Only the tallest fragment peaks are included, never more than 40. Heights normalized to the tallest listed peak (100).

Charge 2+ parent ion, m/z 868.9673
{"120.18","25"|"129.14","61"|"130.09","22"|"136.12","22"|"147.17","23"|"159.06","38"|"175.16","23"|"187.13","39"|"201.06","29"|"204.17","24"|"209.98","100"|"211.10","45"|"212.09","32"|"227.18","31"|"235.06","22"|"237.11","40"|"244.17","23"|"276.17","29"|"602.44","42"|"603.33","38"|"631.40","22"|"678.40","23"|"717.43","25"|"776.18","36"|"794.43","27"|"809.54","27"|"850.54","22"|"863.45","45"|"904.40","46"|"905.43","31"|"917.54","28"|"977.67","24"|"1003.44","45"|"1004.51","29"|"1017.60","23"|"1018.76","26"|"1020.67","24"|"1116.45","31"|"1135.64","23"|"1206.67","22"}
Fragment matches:
y1 +K	147.17
y5	631.40
y6 +Y	794.43
y8 +LI	1020.67
y9 +D	1135.64
y10 +A	1206.67
y13++ +VNM	776.18
b2 +SV	187.13
b6	602.44
b7 +D	717.43
y1-H2O	129.14
a2	159.06
imm. Y	136.12
Proposed sequence: SVVNMADLIYKDQLK (very strong, 99%)
Modifications: none; Elemental formula: C77H129N19O24S; Theoretical neutral mass: 1735.9179 Da; Mass error: +1.3 ppm; Explained intensity: 31%; Backbone bonds with an ion: 7 of 14; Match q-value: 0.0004; Organism: Homo sapiens; Observed mass: 1735.920 Da; Order not shown by the fragments: S1-V2, V3-M5, K11-L14

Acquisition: Sample source (organism): Homo sapiens. Enzyme used for proteolysis: trypsin. Acquisition details: instrument Orbitrap Fusion Lumos, fragmentation HCD. Fragment m/z values are accurate only to about 0.5.